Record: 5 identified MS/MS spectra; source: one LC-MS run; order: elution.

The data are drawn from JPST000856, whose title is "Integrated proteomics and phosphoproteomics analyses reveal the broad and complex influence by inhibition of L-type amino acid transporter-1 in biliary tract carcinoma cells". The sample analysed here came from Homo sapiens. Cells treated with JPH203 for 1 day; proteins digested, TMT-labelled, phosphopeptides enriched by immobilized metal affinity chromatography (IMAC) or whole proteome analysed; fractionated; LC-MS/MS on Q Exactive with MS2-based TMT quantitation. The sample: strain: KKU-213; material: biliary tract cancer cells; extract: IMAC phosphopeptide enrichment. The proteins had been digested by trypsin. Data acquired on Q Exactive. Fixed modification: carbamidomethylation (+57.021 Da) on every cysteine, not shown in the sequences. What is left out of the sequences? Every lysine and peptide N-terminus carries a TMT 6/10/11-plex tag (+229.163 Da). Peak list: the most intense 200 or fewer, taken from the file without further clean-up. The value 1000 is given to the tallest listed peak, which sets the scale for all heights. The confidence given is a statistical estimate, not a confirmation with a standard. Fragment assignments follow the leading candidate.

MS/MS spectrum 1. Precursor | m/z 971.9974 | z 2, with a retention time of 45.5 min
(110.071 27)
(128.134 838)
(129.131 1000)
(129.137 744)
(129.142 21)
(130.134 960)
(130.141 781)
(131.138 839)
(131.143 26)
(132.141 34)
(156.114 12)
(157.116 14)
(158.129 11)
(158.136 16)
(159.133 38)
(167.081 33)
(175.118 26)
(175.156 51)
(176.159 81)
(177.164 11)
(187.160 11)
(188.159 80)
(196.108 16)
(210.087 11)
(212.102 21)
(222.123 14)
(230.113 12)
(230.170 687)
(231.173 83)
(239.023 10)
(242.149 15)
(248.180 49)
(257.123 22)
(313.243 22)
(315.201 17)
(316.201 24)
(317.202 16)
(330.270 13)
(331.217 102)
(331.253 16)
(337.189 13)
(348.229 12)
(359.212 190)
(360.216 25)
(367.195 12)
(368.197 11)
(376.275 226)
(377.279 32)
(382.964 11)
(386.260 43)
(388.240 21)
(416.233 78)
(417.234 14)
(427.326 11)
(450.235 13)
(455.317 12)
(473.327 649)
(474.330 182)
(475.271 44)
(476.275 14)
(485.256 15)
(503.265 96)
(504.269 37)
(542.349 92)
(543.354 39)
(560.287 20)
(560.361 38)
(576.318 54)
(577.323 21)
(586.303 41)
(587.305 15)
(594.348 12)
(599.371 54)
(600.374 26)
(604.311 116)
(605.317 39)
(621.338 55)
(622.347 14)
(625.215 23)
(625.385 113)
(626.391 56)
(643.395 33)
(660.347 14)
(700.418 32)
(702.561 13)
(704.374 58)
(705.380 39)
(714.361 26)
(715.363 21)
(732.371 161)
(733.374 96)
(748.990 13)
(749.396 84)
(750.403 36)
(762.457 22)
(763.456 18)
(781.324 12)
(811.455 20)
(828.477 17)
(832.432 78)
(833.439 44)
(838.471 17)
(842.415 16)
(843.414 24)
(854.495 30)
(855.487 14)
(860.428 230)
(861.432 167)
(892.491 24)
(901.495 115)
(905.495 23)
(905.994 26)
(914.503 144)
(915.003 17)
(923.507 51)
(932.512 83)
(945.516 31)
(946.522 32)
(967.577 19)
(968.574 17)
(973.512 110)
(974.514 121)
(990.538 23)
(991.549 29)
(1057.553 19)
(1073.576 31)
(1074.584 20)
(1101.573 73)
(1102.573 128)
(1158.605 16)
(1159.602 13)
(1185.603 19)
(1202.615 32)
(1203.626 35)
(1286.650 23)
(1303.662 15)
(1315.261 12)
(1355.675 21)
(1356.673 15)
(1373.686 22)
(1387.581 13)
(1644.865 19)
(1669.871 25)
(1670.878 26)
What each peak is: tag reporter (129.131), tag reporter (130.134), tag reporter (131.138), tag reporter (128.134), tag reporter (130.141), tag reporter (129.137), whole tag (230.170), y2 (473.327), b6 (860.428), y1 (376.275), b1 (359.212), y2 iso1 (474.330), b6 iso1 (861.432), b5 (732.371), b4 (604.311), a1 (331.217), b5 iso1 (733.374), b3 (503.265), y3-H3PO4 (542.349), whole tag iso1 (231.173), b2 (416.233), a6 (832.432), b8 (1101.573), a5 (704.374), a4 (576.318), a3 (475.271), a6 iso1 (833.439), b4-H2O (586.303), b4 iso1 (605.317), y3-H3PO4 iso1 (543.354), a5 iso1 (705.380), b3 iso1 (504.269), b9 iso1 (1203.626), tag reporter iso1 (132.141), y4-H3PO4 (643.395), b9 (1202.615), y1 iso1 (377.279), a8 (1073.576), tag reporter (131.143), b5-H2O (714.361), b1 iso1 (360.216), b10-NH3 (1286.650), int(QQ) (257.123), tag reporter (129.142), b5-H2O iso1 (715.363), a2 (388.240), int(TQ-H2O) (212.102), a4 iso1 (577.323), a8 iso1 (1074.584), y5 (842.415), int(QL) (242.149), b4-H2O iso1 (587.305), b3-H2O (485.256), b10 (1303.662), b2 iso1 (417.234), a3 iso1 (476.275), y2-H2O (455.317), int(TQ) (230.113)
Best match: EGSTQQLQTTS[+79.9663]PK - 95%; or EGSTQQLQTT[+79.9663]SPK - 5%
The doubt is over which residue is modified.
PTMs: phosphorylation on S11 | Molecular formula: C73[13C]8H138N19[15N]2O31P | Monoisotopic mass: 1941.9814 Da | Cleavages seen: 11 of 12 | Protein match: RNA-binding protein 26 (RBM26, Q5T8P6) | Order not shown by the fragments: L7-Q8

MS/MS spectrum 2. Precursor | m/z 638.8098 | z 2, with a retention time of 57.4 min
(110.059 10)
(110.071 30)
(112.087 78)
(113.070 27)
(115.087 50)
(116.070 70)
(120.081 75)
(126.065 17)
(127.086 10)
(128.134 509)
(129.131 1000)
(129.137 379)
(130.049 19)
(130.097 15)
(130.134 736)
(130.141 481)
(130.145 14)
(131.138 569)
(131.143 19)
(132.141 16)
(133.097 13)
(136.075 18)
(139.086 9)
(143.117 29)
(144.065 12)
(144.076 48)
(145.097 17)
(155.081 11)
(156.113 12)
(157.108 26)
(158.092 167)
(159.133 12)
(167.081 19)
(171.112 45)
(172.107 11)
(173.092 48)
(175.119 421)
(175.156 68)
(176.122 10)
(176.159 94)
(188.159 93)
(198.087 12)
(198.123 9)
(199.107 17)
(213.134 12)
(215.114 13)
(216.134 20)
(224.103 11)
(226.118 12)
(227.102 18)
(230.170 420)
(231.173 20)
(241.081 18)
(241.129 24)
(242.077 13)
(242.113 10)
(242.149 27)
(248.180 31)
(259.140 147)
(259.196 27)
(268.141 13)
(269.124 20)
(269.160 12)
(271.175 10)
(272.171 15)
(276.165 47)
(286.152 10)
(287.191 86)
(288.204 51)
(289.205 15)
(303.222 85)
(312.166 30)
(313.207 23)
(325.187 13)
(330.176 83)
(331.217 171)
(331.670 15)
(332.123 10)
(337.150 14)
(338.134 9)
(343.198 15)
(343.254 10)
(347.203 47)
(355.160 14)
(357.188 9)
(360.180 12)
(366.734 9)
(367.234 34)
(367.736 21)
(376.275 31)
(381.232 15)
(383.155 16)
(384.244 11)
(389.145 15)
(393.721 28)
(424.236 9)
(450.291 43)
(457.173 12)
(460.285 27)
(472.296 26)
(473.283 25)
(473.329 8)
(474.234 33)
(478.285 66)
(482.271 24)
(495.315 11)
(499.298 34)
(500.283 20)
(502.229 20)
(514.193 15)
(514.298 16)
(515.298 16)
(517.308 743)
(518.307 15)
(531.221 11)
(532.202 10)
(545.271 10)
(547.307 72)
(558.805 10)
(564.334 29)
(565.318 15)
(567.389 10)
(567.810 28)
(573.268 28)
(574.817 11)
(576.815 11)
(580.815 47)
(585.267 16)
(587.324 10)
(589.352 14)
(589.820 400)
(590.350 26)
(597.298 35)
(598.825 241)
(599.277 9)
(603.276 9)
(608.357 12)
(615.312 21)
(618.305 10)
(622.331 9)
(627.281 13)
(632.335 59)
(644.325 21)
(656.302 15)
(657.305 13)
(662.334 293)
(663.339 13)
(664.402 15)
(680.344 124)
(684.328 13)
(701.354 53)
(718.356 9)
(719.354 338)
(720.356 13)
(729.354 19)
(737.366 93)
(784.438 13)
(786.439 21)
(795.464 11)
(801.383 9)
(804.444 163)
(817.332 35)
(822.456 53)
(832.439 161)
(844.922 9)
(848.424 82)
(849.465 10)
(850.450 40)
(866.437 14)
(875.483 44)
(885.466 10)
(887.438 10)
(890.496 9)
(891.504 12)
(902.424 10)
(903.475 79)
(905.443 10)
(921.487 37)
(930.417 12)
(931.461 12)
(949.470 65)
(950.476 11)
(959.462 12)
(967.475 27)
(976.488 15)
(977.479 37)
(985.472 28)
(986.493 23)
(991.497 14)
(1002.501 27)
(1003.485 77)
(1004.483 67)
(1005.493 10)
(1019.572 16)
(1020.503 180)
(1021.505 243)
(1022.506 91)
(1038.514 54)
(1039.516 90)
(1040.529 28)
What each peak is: tag reporter (129.131), y5 (517.308), tag reporter (130.134), tag reporter (131.138), tag reporter (128.134), tag reporter (130.141), y1 (175.119), whole tag (230.170), prec-H3PO4^2 (589.820), tag reporter (129.137), b5-H3PO4 (719.354), b4-H3PO4 (662.334), b1 (331.217), y1-NH3 (158.092), b6-H3PO4 (832.439), y2-NH3 (259.140), a1 (303.222), y3-NH3 (330.176), y8-H3PO4 (848.424), b7-H3PO4 (903.475), immonium R-NH3 (112.087), immonium F (120.081), b3-H3PO4 (547.307), b2 (478.285), y6 (632.335), y7-H3PO4 (701.354), int(AT) (173.092), y3 (347.203), y2 (276.165), int(GL) (171.112), a2 (450.291), b5 (817.332), y5-H2O (499.298), int(GL-CO) (143.117), int(GLA) (242.149), y4 (460.285), y1-H2O (157.108), y6-NH3 (615.312), y5-NH3 (500.283), whole tag iso1 (231.173), tag reporter (131.143), int(AT-CO) (145.097), tag reporter iso1 (132.141), y5 iso1 (518.307), int(GLAT) (343.198), tag reporter (130.145), b5-H3PO4 iso1 (720.356), b4-H3PO4 iso1 (663.339), b6 (930.417), int(AT-H2O) (155.081), y1 iso1 (176.122), a6 (902.424)
Best match: TFS[+79.9663]DGLATR - 99%
PTMs: phosphorylation on S3 | Molecular formula: C49[13C]4H87N13[15N]O20P | Monoisotopic mass: 1275.6063 Da | Cleavages seen: 8 of 8 | Protein match: Pleckstrin homology-like domain family B member 1 (PHLDB1, Q86UU1) | Order not shown by the fragments: none

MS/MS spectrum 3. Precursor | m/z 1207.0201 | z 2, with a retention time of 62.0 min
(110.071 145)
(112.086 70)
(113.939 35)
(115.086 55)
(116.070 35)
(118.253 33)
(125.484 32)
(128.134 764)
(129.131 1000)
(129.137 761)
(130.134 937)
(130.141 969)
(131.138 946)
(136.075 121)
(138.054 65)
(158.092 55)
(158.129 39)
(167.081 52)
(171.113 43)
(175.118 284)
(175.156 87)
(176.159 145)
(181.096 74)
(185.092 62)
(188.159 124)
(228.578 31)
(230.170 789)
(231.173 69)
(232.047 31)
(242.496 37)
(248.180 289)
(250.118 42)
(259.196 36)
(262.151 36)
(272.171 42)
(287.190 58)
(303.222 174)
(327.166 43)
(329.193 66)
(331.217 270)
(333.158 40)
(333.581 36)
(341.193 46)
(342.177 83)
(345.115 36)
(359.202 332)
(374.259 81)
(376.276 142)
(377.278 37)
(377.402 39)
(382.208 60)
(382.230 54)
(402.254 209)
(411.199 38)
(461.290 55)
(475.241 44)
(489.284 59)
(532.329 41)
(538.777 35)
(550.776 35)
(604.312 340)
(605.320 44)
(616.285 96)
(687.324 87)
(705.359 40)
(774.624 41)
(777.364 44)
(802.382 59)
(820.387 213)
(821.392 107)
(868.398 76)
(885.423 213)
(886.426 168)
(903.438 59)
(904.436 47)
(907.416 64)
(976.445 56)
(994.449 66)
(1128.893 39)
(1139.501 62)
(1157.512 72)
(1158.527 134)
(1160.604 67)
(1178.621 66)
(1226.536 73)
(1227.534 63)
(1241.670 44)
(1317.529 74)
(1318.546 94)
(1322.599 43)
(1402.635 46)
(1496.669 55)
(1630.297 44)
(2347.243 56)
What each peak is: tag reporter (129.131), tag reporter (130.141), tag reporter (131.138), tag reporter (130.134), whole tag (230.170), tag reporter (128.134), tag reporter (129.137), b4 (604.312), y3 (359.202), y1 (175.118), b1 (331.217), b6 (820.387), y9-H3PO4 (885.423), b2 (402.254), a1 (303.222), y9-H3PO4 iso1 (886.426), y11-H3PO4 (1158.527), immonium Y (136.075), b6 iso1 (821.392), y6-H3PO4 (616.285), y7-H3PO4 (687.324), y3-NH3 (342.177), a2 (374.259), b9 (1157.512), immonium R-NH3 (112.086), whole tag iso1 (231.173), b8 (994.449), b7 (907.416), b9-H2O (1139.501), int(PS) (185.092), b3 (489.284), b6-H2O (802.382), b8-H2O (976.445), a3 (461.290), y1-NH3 (158.092), int(PS-H2O) (167.081), y3-H2O (341.193), b4 iso1 (605.320), int(PTAG) (327.166), b5 (705.359), y2 (262.151)
Best match: TASDTDSSYCIPTAGMS[+79.9663]PSR - 99%
PTMs: phosphorylation on S17 | Molecular formula: C92[13C]4H155N25[15N]O40PS2 | Monoisotopic mass: 2412.0177 Da | Cleavages seen: 12 of 19 | Protein match: GRB2-associated-binding protein 1 (GAB1, Q13480) | Order not shown by the fragments: C10-S17

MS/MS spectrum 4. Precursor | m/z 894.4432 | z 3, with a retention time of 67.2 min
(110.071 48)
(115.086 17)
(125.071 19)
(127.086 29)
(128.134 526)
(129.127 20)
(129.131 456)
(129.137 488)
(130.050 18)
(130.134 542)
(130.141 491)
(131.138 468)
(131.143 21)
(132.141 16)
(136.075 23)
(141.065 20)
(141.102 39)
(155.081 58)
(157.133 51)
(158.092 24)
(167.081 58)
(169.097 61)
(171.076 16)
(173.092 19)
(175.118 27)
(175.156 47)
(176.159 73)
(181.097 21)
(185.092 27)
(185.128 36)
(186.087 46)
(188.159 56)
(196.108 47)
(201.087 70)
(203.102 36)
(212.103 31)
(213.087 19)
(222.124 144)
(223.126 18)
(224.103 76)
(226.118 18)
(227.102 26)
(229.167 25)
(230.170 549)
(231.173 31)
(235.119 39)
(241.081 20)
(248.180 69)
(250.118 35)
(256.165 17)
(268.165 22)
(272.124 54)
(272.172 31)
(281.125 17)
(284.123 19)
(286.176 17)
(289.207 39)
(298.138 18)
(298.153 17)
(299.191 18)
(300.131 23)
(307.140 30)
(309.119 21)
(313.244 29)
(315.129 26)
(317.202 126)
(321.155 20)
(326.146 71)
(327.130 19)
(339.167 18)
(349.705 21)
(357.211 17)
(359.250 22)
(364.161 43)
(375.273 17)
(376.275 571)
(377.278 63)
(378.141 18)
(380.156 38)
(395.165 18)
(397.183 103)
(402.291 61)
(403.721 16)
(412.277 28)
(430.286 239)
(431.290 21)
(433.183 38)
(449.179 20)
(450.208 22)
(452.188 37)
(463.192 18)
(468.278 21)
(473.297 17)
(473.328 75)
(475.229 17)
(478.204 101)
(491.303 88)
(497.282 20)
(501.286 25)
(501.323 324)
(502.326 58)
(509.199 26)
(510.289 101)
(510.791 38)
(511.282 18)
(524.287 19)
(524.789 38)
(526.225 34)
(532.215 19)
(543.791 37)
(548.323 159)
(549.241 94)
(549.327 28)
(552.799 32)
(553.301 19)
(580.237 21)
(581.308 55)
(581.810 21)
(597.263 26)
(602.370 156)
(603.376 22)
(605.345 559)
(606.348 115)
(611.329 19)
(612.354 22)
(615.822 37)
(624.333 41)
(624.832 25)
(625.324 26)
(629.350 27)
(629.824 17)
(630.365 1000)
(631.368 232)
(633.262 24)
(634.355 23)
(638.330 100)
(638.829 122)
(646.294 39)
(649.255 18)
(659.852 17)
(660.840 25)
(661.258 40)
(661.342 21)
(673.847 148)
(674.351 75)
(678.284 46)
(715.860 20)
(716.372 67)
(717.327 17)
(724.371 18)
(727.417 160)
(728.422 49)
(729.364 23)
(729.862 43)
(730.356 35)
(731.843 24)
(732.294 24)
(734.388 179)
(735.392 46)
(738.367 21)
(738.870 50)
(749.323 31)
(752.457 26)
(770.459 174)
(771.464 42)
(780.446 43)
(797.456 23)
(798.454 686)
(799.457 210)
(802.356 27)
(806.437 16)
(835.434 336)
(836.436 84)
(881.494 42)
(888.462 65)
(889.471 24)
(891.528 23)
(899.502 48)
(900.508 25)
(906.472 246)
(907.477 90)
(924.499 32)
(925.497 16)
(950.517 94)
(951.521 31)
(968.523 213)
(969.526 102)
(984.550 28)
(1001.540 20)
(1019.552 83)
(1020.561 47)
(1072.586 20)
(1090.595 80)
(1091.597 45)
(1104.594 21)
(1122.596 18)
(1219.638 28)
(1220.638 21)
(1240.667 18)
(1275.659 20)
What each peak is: b4 (630.365), b6 (798.454), y1 (376.275), y4 (605.345), whole tag (230.170), tag reporter (130.134), tag reporter (128.134), tag reporter (130.141), tag reporter (129.137), tag reporter (131.138), tag reporter (129.131), y6 (835.434), b3 (501.323), y7 (906.472), b2 (430.286), b4 iso1 (631.368), b8-H3PO4 (968.523), b6 iso1 (799.457), y5 (734.388), a6 (770.459), b5 (727.417), y3 (548.323), a4 (602.370), b1 (317.202), y4 iso1 (606.348), int(PGGNA) (397.183), b8-H3PO4 iso1 (969.526), y7 iso1 (907.477), y2 (491.303), y6 iso1 (836.436), y8 (1019.552), y9 (1090.595), a3 (473.328), int(PGGN) (326.146), int(AE) (201.087), y5-H2O (716.372), y7-H2O (888.462), y1 iso1 (377.278), int(PA) (169.097), a2 (402.291), b3 iso1 (502.326), int(PG) (155.081), int(AEA) (272.124), int(LA-CO) (157.133), b5 iso1 (728.422), b7 (899.502), y8 iso1 (1020.561), int(NA) (186.087), y5 iso1 (735.392), y9 iso1 (1091.597), b6-H2O (780.446), a6 iso1 (771.464), b7-H2O (881.494), int(PA-CO) (141.102), a1 (289.207), int(LA) (185.128), int(PGGNAE) (526.225), int(PGG) (212.103), whole tag iso1 (231.173), int(PG-CO) (127.086), b2-H2O (412.277), y3 iso1 (549.327), y10 (1219.638), int(NAE) (315.129), int(EP) (227.102), b7 iso1 (900.508), y7-H2O iso1 (889.471), int(NA-CO) (158.092), int(GGNA) (300.131), int(LAT-H2O) (268.165), a4 iso1 (603.376), b4-H2O (612.354), y1-NH3 (359.250), tag reporter (131.143), b2 iso1 (431.290), y10 iso1 (1220.638), y8-H2O (1001.540), tag reporter (129.127), y9-H2O (1072.586), int(AT) (173.092), int(AEP) (298.138), b10-H3PO4 (1122.596), int(ALAT) (357.211), int(ALA) (256.165), int(LAT) (286.176), tag reporter iso1 (132.141)
Best match: SLAEPATS[+79.9663]PGGNAEALATEGGDK - 99%
PTMs: phosphorylation on S8 | Molecular formula: C104[13C]8H184N27[15N]2O44P | Monoisotopic mass: 2680.2999 Da | Cleavages seen: 17 of 22 | Protein match: Zinc finger and BTB domain-containing protein 17 (ZBTB17, Q13105) | Order not shown by the fragments: S8-A13

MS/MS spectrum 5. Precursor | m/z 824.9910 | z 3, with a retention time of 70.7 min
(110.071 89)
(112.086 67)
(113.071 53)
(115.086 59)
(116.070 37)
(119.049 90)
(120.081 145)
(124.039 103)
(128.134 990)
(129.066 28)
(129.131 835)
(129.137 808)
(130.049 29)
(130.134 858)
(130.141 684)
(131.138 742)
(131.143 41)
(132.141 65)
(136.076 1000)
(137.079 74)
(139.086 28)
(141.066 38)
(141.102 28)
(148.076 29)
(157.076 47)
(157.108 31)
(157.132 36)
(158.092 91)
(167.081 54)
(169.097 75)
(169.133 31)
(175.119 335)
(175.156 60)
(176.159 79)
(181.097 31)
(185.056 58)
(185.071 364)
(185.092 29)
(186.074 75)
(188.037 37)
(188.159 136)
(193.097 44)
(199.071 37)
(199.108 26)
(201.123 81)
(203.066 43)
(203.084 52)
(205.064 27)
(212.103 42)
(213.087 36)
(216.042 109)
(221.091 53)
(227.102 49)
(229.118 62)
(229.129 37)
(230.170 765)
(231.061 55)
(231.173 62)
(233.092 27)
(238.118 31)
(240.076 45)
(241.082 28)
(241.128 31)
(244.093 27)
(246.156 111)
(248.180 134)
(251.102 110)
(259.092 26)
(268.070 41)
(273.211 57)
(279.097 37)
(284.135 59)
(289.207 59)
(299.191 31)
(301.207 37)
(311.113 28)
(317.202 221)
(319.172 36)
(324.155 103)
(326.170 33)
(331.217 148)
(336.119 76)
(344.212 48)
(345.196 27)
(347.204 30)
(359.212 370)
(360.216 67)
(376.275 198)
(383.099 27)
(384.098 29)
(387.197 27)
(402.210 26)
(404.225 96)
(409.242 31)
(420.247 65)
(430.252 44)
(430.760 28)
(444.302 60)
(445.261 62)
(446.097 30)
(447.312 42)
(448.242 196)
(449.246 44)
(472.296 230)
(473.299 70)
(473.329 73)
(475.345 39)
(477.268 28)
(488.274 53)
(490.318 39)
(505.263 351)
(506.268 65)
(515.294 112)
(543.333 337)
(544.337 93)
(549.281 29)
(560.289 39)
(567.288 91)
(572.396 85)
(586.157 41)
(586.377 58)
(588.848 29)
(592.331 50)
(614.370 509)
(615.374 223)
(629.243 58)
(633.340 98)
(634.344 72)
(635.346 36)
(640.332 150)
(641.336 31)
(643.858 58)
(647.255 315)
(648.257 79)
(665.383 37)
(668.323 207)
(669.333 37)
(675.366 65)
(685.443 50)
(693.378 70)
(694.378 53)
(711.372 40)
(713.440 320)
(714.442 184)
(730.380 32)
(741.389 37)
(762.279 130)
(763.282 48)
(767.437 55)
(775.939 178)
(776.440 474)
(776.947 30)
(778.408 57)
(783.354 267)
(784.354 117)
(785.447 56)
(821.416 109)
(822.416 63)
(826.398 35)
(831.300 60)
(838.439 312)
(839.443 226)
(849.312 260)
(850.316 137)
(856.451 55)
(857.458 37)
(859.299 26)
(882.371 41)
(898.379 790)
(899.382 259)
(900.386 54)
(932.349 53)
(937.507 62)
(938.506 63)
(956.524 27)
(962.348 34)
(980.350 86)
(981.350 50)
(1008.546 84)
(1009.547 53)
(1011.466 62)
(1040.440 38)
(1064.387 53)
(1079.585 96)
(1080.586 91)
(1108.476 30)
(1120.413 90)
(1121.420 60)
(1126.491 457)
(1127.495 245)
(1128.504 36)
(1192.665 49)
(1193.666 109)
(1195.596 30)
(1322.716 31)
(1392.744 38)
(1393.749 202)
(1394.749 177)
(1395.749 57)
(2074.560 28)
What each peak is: immonium Y (136.076), tag reporter (128.134), tag reporter (130.134), tag reporter (129.131), tag reporter (129.137), b6 (898.379), whole tag (230.170), tag reporter (131.138), tag reporter (130.141), b8 (1126.491), b3 (505.263), y1 (175.119), y5 (647.255), b5 (783.354), y7 (849.312), b6 iso1 (899.382), b8 iso1 (1127.495), b1 (317.202), b4 (668.323), b2 (448.242), a4 (640.332), y7 iso1 (850.316), y6 (762.279), b5 iso1 (784.354), y2 (246.156), immonium Y(ph) (216.042), y4 (404.225), y1-NH3 (158.092), y10-CH4SO (1120.413), y8 (980.350), y5 iso1 (648.257), int(GYD) (336.119), immonium Y iso1 (137.079), immonium R-NH3 (112.086), a2 (420.247), tag reporter iso1 (132.141), b3 iso1 (506.268), whole tag iso1 (231.173), b7 (1011.466), y10-CH4SO iso1 (1121.420), y7-H2O (831.300), a1 (289.207), y5-H2O (629.243), b6 iso2 (900.386), y8 iso1 (981.350), y6 iso1 (763.282), b2 iso1 (449.246), tag reporter (131.143), y2-NH3 (229.129), b4 iso1 (669.333), b8 iso2 (1128.504), y8-H2O (962.348), a4 iso1 (641.336), y1-H2O (157.108), int(SDY[+79.9663]) (446.097), b8-H2O (1108.476), y3 (347.204), a3 (477.268), y4-NH3 (387.197)
Best match: SMGYDDLDYGM[+15.9949]MSDY[+79.9663]GTAR - 95%
PTMs: oxidation on M11 and phosphorylation on Y15 | Molecular formula: C97[13C]4H151N23[15N]O40PS3 | Monoisotopic mass: 2471.9524 Da | Cleavages seen: 16 of 18 | Protein match: Catenin delta-1 (CTNND1, O60716) | Order not shown by the fragments: Y9-M11